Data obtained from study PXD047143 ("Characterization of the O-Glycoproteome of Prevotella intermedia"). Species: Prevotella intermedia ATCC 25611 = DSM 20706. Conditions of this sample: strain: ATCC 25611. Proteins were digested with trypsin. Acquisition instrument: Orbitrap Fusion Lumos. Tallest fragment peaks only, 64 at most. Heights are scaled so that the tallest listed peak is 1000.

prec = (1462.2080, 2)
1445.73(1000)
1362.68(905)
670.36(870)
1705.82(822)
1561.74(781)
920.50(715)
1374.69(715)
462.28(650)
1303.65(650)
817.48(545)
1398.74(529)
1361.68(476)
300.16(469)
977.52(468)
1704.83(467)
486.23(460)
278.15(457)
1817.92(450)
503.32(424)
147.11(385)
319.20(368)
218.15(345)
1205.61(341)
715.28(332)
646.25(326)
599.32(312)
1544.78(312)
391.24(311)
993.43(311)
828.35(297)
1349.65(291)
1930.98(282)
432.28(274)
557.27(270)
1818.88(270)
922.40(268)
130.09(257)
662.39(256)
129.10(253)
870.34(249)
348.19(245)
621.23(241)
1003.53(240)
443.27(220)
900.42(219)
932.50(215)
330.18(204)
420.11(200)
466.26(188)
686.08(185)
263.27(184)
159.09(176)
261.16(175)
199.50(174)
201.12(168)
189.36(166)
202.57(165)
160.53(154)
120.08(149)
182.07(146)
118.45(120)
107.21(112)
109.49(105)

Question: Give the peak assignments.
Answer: 147.11 (y1 +K), 218.15 (y2 +A), 319.20 (y3 +T), 432.28 (y4 +L), 503.32 (y5 +A), 817.48 (y8 +NTV), 932.50 (y9 +D), 1003.53 (y10 +A), 1303.65 (y13 +GNE), 1374.69 (y14 +A), 1445.73 (y15 +A), 1544.78 (y16 +V), 1704.83 (y17 +C(cam)), 1817.92 (y18 +I), 1930.98 (y19 +I), 261.16 (b2 +FL), 348.19 (b3 +S), 922.40 (b8), 993.43 (b9 +A), 129.10 (y1-H2O), 130.09 (y1-NH3), 201.12 (y2-NH3), 330.18 (b3-H2O), 443.27 (b4-H2O), 120.08 (immonium F), 1705.82 (y17 isotope)

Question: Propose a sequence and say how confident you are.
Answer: FLSLC(cam)GEDAIIC(cam)VAAGNEADNTVALTAK
Estimated probability: 0.99
Likely co-fragmented peptide: DLAWIALHGPMGSPDPMQTNQSIAIMK, charge 2, m/z 1461.72; its peaks: 278.15 (y2), 300.16 (b3), 391.24 (y3), 462.28 (y4), 486.23 (b4), 662.39 (y6), 670.36 (b6), 920.50 (b8), 977.52 (b9), 1205.61 (b11), 1361.68 (y12), 1561.74 (b15)